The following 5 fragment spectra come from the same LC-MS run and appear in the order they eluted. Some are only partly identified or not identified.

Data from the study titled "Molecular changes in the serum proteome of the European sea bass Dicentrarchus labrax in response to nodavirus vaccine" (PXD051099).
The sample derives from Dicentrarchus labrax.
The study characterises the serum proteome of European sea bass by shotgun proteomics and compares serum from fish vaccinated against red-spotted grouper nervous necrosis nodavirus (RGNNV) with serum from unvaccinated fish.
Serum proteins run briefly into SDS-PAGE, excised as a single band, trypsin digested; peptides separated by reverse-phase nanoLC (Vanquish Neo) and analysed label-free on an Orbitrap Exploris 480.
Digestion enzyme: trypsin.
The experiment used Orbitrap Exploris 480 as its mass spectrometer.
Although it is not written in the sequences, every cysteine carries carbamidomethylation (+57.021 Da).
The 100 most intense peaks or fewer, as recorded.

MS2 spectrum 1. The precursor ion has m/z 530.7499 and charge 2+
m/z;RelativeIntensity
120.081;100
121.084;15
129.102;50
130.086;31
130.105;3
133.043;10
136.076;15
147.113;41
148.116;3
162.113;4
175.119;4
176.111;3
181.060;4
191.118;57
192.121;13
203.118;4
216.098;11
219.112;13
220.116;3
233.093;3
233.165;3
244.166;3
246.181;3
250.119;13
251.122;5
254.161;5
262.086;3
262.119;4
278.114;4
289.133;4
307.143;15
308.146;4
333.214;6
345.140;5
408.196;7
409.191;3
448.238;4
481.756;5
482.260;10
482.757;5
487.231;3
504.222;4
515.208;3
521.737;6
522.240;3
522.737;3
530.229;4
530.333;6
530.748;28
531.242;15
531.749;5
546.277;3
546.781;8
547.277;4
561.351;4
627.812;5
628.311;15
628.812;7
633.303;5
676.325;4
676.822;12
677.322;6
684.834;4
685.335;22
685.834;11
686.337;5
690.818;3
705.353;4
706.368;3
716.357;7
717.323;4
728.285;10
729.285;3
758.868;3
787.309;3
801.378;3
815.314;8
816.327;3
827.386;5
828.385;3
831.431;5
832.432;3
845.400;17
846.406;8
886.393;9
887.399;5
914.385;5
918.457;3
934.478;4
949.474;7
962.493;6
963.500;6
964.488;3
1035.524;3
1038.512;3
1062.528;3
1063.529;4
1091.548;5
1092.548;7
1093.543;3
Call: SQEFVDSVK and a sodium ion in place of a proton (+21.982 Da), position not fixed by the fragments
Conf.: high
Protein match: Vitellogenin domain-containing protein (apobb.1, A0A8C4GX89)
Fragment annotation: {"120.08": "immonium F", "129.10": "y1-H2O", "147.11": "y1", "130.09": "y1-NH3", "530.75": "parent^2+", "845.40": "y7", "121.08": "immonium F isotope", "216.10": "b2", "728.29": "b6", "886.39": "a8", "815.31": "b7", "846.41": "y7 isotope", "716.36": "y6", "333.21": "y3", "827.39": "y7-H2O", "345.14": "b3", "914.39": "b8", "887.40": "a8 isotope", "729.29": "b6 isotope", "148.12": "y1 isotope", "246.18": "y2", "130.11": "y1-H2O isotope", "487.23": "y8^2+", "828.39": "y7-H2O isotope"}

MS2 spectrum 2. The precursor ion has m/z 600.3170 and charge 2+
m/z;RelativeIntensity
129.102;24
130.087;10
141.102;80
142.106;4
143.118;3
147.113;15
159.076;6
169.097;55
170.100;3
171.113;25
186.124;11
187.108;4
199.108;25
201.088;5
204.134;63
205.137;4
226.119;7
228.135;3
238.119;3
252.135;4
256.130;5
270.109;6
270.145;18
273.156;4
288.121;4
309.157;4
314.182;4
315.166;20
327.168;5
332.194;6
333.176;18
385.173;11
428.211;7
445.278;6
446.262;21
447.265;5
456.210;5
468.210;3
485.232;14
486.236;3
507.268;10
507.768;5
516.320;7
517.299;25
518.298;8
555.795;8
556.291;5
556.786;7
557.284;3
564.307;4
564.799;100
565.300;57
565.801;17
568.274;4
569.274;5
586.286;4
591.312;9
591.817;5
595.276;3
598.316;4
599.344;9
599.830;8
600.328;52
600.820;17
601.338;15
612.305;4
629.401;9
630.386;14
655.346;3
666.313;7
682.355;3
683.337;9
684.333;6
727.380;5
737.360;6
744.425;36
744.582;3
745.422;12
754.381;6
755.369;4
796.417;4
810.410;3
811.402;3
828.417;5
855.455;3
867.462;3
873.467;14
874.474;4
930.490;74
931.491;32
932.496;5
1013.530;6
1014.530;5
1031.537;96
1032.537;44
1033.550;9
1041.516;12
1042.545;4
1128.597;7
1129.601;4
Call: APTGENLALQ[+0.9840]GK
Conf.: high
Bond coverage: 11 of 11; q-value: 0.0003
Fragment annotation: {"564.80": "y11^2+", "1031.54": "y10", "141.10": "a2", "930.49": "y9", "204.13": "y2", "565.30": "y11^2+ isotope", "169.10": "b2", "1032.54": "y10 isotope", "744.43": "y7", "931.49": "y9 isotope", "517.30": "y5", "199.11": "int PT", "171.11": "int PT-CO", "129.10": "y1-H2O", "446.26": "y4", "315.17": "y3-H2O", "270.15": "b3", "333.18": "y3", "565.80": "y11^2+ 2nd isotope", "147.11": "y1", "630.39": "y6", "873.47": "y8", "745.42": "y7 isotope", "186.12": "y2-H2O", "385.17": "int PTGE", "507.27": "y10-H2O^2+", "130.09": "y1-NH3", "683.34": "b7", "591.31": "parent-H2O^2+", "555.80": "y11-H2O^2+", "518.30": "y5 isotope", "1128.60": "y11", "428.21": "a5", "666.31": "b7-NH3", "159.08": "int TG", "754.38": "b8", "1013.53": "y10-H2O", "270.11": "int TGE-H2O", "447.27": "y4 isotope", "1014.53": "y10-H2O isotope", "327.17": "b4", "932.50": "y9 2nd isotope", "256.13": "int PTG", "456.21": "b5", "591.82": "parent-H2O^2+ isotope", "507.77": "y10-H2O^2+ isotope", "187.11": "y2-NH3", "252.14": "b3-H2O", "309.16": "b4-H2O", "1129.60": "y11 isotope", "142.11": "a2 isotope", "288.12": "int TGE", "205.14": "y2 isotope", "874.47": "y8 isotope", "238.12": "int PTG-H2O", "170.10": "b2 isotope", "855.46": "y8-H2O", "655.35": "a7", "228.14": "int NL", "867.46": "b9"}

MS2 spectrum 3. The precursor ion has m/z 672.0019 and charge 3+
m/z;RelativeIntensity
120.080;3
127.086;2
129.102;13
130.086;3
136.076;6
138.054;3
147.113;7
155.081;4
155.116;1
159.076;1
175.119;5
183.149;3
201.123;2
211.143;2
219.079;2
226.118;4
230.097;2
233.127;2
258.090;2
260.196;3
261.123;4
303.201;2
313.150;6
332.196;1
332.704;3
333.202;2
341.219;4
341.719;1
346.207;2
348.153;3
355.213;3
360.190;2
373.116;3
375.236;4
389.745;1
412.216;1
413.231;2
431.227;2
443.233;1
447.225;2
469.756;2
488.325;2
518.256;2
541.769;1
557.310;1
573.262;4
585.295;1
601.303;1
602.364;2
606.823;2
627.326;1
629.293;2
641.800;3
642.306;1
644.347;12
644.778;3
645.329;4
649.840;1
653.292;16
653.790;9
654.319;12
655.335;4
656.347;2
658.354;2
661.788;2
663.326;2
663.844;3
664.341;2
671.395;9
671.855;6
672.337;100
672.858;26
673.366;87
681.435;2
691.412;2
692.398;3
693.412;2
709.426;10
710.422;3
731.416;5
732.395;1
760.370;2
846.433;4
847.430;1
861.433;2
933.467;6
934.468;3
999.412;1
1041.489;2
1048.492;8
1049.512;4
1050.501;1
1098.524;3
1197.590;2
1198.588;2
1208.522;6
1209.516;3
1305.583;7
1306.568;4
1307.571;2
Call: [+26.0157]-KKDTPLPCDSDENISIR
Conf.: low
Fragment annotation: {"653.29": "y11^2+", "709.43": "b6", "653.79": "y11^2+ isotope", "1048.49": "y9", "1305.58": "y11", "933.47": "y8", "1208.52": "y10", "175.12": "y1", "731.42": "y6", "375.24": "y3", "846.43": "y7", "373.12": "int PCD", "355.21": "b6^2+", "934.47": "y8 isotope", "1209.52": "y10 isotope", "692.40": "b6-NH3", "644.78": "y11-NH3^2+", "602.36": "y5", "488.33": "y4", "691.41": "b6-H2O", "681.44": "a6", "346.21": "b6-H2O^2+", "155.12": "b1", "847.43": "y7 isotope"}

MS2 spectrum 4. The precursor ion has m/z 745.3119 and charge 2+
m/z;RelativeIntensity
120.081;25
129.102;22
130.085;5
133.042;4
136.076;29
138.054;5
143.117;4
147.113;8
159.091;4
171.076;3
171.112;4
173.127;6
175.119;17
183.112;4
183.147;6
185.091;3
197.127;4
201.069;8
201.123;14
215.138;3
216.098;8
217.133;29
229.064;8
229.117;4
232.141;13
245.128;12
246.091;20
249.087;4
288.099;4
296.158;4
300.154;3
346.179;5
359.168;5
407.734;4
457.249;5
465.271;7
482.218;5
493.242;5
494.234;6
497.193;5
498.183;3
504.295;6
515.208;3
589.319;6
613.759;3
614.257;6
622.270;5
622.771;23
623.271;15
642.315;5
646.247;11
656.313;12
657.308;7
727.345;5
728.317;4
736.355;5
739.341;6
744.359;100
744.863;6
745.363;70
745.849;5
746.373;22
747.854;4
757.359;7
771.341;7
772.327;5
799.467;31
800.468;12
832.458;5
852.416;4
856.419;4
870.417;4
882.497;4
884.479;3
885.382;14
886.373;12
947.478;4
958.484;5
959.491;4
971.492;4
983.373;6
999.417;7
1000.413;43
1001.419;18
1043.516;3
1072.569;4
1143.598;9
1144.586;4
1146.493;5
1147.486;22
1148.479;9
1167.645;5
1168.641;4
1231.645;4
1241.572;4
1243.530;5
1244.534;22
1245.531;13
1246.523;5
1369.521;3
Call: MNPFNN[+0.9840]DYFNGR
Conf.: low
Also possible: MNPFN[+0.9840]NDYFNGR - very low; MNPFNNDYFN[+0.9840]GR - very low
Same sequence; the site is what is uncertain.
Protein match: Complement component C9 (A0A8C4F532)
Fragment annotation for the first candidate: {"1000.41": "y8", "136.08": "immonium Y", "120.08": "immonium F", "622.77": "y10^2+", "1244.53": "y10", "1147.49": "y9", "246.09": "b2", "1001.42": "y8 isotope", "175.12": "y1", "623.27": "y10^2+ isotope", "232.14": "y2", "1245.53": "y10 isotope", "656.31": "y5", "886.37": "y7", "229.06": "b2-NH3", "771.34": "y6", "614.26": "y10-NH3^2+", "983.37": "y8-NH3", "346.18": "y3", "613.76": "y10-H2O^2+"}

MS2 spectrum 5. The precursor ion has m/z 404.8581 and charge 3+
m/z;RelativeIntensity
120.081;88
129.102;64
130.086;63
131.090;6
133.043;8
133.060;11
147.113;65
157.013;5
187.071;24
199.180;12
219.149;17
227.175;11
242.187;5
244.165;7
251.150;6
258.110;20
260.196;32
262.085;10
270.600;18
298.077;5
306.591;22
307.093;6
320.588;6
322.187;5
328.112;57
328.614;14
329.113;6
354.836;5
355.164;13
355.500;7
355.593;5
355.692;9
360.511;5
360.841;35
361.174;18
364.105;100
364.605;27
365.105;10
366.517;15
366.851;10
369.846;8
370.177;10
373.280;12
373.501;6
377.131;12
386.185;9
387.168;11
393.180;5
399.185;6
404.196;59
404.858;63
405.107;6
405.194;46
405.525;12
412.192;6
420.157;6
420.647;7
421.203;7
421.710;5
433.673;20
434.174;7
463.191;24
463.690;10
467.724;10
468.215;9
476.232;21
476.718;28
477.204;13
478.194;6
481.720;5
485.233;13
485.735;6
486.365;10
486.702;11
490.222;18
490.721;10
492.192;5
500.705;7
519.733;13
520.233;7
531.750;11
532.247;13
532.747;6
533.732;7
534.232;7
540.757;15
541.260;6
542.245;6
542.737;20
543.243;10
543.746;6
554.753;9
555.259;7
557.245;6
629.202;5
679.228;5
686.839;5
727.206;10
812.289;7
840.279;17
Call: DQQMADLILK, carrying a calcium ion in place of two protons (+37.947 Da) at an undetermined site
Conf.: high
Fragment annotation: {"147.11": "y1", "129.10": "y1-H2O", "404.86": "parent^3+", "130.09": "y1-NH3", "405.19": "parent^3+ isotope", "260.20": "y2", "476.23": "y8-H2O^2+", "840.28": "b7", "366.52": "y9^3+", "540.76": "y9-NH3^2+", "405.53": "parent^3+ 2nd isotope", "373.28": "y3", "486.37": "y4", "366.85": "y9^3+ isotope", "727.21": "b6", "355.69": "y6^2+", "812.29": "a7", "541.26": "y9-NH3^2+ isotope", "399.19": "parent-NH3^3+", "131.09": "y1-NH3 isotope", "242.19": "y2-H2O"}